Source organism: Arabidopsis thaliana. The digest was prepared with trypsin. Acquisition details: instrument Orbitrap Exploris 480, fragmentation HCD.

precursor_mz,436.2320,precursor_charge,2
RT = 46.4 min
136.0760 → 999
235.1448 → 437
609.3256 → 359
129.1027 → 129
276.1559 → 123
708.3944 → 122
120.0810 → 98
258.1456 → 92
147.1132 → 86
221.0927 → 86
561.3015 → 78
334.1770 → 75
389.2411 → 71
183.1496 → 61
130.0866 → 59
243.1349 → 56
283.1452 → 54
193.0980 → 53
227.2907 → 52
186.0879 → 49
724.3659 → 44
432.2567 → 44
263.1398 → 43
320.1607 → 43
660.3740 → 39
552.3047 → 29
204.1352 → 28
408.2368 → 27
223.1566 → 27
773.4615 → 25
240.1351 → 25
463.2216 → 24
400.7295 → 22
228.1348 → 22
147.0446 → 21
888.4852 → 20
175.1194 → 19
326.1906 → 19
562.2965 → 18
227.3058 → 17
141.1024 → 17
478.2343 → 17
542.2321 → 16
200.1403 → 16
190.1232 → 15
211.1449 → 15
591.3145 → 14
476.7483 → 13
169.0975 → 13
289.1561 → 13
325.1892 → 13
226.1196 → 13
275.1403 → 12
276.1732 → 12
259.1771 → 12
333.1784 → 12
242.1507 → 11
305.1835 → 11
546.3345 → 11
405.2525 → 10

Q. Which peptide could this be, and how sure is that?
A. YVGYLEK (confident)

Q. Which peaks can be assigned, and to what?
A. {"imm. Y": 136.0760, "a2": 235.1448, "y5": 609.3256, "y1-H2O": 129.1027, "y2": 276.1559, "y6": 708.3944, "y2-H2O": 258.1456, "y1": 147.1132, "internal-GY": 221.0927, "internal-GYL": 334.1770, "y3": 389.2411, "y1-NH3": 130.0866, "internal-LE": 243.1349, "internal-GY-CO": 193.0980, "b2": 263.1398, "b3": 320.1607, "y4": 552.3047, "internal-GYLE": 463.2216, "y5-H2O": 591.3145}

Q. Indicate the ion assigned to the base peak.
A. The peak at m/z 136.0760 is imm. Y: the immonium ion of tyrosine.

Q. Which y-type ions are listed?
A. y1, y2, y3, y4, y5 and y6.

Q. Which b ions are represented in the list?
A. b2 and b3.

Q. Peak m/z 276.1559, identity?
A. m/z 276.1559 is y2: the last 2 residues (EK), charge 1+.